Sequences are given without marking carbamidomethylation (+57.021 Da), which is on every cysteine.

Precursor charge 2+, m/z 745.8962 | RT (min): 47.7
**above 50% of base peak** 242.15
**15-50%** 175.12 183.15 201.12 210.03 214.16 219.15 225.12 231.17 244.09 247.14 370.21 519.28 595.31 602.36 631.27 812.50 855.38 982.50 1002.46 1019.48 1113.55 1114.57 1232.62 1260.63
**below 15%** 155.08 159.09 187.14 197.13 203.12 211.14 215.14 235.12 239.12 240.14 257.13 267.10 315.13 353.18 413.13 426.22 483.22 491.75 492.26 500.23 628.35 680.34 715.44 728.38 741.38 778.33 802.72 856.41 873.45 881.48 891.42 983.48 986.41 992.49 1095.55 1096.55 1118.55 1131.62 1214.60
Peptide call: LQQLFNHTMFVL - 99%
Mods: none | Elemental formula: C70H107N17O17S | Calculated monoisotopic mass: 1489.7752 Da | Precursor error: +1.8 ppm | From protein: Myosin-14 (MYH14, Q7Z406) | Protein positions: 502-513 | Organism: Homo sapiens | Measured neutral mass: 1489.778 Da | Cleavage: one end was not made by the enzyme
Peak annotations: 214.16 = a2, 225.12 = b2-NH3, 231.17 = y2, 242.15 = b2, 353.18 = b3-NH3, 370.21 = b3, 491.75 = b8++, 500.23 = internal-FNHT, 680.34 = b11++, 881.48 = b7, 982.50 = b8, 1095.55 = b9-H2O, 1096.55 = b9-H2O iso1, 1113.55 = b9, 1232.62 = y10-NH3, 1260.63 = b10

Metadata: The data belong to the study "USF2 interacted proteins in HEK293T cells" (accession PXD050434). The sample originates from Homo sapiens. Sample details: strain: HEK293T; material: cells; genotype: overexpression of GFP-USF2; treatment: GFP-Trap pull-down (bait GFP-USF2); extract: GFP-Trap eluate. Protein cleavage by trypsin. These are HCD spectra acquired on Orbitrap Exploris 240.